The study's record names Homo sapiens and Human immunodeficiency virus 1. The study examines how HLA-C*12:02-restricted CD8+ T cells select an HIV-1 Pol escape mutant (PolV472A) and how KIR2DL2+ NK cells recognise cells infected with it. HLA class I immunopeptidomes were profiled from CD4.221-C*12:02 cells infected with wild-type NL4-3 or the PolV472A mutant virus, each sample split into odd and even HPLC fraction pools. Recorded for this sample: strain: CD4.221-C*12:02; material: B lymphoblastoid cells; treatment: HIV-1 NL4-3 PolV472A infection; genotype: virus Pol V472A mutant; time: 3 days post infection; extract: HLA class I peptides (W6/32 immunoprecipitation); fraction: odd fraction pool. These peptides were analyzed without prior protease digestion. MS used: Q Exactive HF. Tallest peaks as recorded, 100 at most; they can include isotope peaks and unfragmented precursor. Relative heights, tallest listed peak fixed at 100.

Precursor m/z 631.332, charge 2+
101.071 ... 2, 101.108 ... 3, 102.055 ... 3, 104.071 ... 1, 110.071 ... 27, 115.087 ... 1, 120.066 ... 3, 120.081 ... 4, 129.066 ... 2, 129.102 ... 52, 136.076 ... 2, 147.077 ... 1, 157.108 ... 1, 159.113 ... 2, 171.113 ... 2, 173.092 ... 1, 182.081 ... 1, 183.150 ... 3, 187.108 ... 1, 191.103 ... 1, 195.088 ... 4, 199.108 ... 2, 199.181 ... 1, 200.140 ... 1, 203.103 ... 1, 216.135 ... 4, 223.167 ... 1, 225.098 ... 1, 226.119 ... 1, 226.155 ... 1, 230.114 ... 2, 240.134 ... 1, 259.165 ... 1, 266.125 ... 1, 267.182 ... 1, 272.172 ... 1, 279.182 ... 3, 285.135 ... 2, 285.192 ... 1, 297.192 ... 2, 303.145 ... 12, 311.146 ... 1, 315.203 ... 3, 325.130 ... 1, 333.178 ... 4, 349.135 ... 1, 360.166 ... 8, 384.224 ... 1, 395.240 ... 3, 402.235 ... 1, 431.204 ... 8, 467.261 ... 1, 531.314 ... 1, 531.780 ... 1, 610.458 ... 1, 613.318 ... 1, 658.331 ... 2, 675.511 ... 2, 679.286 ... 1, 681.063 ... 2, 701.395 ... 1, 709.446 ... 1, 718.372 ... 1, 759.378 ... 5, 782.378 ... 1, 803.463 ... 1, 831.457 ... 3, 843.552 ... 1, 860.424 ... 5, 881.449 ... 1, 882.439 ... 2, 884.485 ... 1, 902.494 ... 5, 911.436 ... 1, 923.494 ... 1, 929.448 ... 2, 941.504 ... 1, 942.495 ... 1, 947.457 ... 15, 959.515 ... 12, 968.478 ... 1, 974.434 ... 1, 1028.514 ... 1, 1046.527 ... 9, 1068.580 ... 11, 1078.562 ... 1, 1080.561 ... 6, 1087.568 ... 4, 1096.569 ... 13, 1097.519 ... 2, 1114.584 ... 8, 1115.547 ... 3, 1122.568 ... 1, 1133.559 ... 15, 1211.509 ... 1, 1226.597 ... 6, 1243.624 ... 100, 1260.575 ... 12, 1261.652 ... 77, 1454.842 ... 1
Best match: KSVSTTNIAGHF
Posterior probability: 0.99
Not ruled out: n/a
Formula: C55H88N16O18 | Monoisotopic mass: 1260.6463 Da | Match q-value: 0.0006 | Residues the ladder does not order: none
Annotated peaks: 303.145 (y2), 360.166 (y3), 431.204 (y4), 658.331 (y6), 759.378 (y7), 860.424 (y8), 947.457 (y9), 1046.527 (y10), 1133.559 (y11), 216.135 (b2), 315.203 (b3), 402.235 (b4), 718.372 (b7), 831.457 (b8), 902.494 (b9), 959.515 (b10), 1096.569 (b11), 285.135 (y2-H2O), 929.448 (y9-H2O), 1028.514 (y10-H2O), 1115.547 (y11-H2O), 199.108 (b2-NH3), 297.192 (b3-H2O), 384.224 (b4-H2O), 884.485 (b9-H2O), 941.504 (b10-H2O), 942.495 (b10-NH3), 1078.562 (b11-H2O), 101.108 (a1), 803.463 (a8), 1068.580 (a11), 1261.652 (precursor), 266.125 (int(AGH)), 110.071 (imm(H)), 120.081 (imm(F))